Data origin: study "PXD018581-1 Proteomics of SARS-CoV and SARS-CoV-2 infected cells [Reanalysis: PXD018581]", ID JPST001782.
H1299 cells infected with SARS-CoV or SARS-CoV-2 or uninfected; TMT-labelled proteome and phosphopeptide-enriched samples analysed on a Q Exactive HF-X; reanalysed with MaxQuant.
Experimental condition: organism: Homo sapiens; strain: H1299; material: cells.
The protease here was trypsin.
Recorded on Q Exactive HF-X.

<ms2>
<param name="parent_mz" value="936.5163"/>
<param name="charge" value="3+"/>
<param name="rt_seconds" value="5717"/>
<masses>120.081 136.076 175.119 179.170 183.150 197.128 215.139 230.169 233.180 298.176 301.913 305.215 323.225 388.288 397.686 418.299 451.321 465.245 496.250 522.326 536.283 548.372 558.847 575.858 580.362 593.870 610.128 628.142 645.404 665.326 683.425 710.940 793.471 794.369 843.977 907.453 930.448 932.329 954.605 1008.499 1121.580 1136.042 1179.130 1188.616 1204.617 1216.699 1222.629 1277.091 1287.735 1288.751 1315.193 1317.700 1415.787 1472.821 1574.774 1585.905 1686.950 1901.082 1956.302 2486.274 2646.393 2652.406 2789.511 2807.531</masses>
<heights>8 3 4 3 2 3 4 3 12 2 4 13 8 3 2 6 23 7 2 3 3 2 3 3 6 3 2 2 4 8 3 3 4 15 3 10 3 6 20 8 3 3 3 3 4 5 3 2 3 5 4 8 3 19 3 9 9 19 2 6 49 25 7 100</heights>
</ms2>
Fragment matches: 2807.531 is p, 451.321 is y1, 954.605 is y5, 1472.821 is y10, 1901.082 is y14, 794.369 is b4, 305.215 is cleaved tag, 907.453 is b5, 1585.905 is y11, 1686.950 is y12, 665.326 is b3, 1317.700 is b9-H2O, 1008.499 is b6, 120.081 is immonium F, 465.245 is b1, 1216.699 is y7, 1204.617 is b8-H2O, 536.283 is b2, 1222.629 is b8, 1121.580 is b7, 136.076 is immonium Y, 1415.787 is y9, 1287.735 is y8, 843.977 is y12(2+)
Candidate: [+304.2071]-C[+57.0215]AEEITLTIGQAFDLAYRK[+304.2071]
Estimated probability: 99%
Elemental formula: C113[13C]14H205N27[15N]4O37S | Monoisotopic mass: 2806.5184 Da | Error: +3.1 ppm | Backbone bonds with an ion: 14 of 18 | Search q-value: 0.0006